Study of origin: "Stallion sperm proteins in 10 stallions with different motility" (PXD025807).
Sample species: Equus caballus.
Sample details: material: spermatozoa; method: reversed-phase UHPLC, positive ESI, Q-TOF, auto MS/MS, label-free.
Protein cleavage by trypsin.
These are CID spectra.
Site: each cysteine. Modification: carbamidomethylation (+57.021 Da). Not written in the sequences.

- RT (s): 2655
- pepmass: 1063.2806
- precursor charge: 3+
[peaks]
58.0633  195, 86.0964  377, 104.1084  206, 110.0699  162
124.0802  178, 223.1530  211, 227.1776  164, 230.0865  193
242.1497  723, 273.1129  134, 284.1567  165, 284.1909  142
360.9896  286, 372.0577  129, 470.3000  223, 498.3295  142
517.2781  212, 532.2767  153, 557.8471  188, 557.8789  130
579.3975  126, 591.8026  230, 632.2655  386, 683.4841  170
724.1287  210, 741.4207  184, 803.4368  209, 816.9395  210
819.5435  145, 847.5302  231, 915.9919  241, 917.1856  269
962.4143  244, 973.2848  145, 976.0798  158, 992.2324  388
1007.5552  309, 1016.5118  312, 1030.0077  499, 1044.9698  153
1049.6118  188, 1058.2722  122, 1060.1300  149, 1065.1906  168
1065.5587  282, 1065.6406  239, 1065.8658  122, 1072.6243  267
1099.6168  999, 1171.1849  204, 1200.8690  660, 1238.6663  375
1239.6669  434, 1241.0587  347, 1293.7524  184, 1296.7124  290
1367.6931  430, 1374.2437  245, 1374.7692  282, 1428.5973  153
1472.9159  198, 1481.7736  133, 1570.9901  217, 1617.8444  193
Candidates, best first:
1. TLLLGVLHVLDALLVHIEGHLQSLATQQR (90%)
Modified residues: none | Molecular formula: C144H243N41O40 | Explained intensity: 25% | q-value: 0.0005 | Measured neutral mass: 3186.820 Da | Order not fixed by the main ion series: T1-L4, V6-L7, V9-D11, A12-V15, H16-I17, G19-H20, L21-Q22, S23-A25, T26-R29
Labelled peaks: y4 = 532.2767, y7 = 803.4368, y11 = 1238.6663, y12 = 1367.6931, y14 = 1617.8444, y18++ = 1007.5552, y22++ = 1239.6669, y25++ = 1374.2437, b5 = 498.3295, b8 = 847.5302, b15 = 1570.9901, b20++ = 1072.6243, b6-H2O = 579.3975, a8 = 819.5435, immonium L/I = 86.0964, immonium H = 110.0699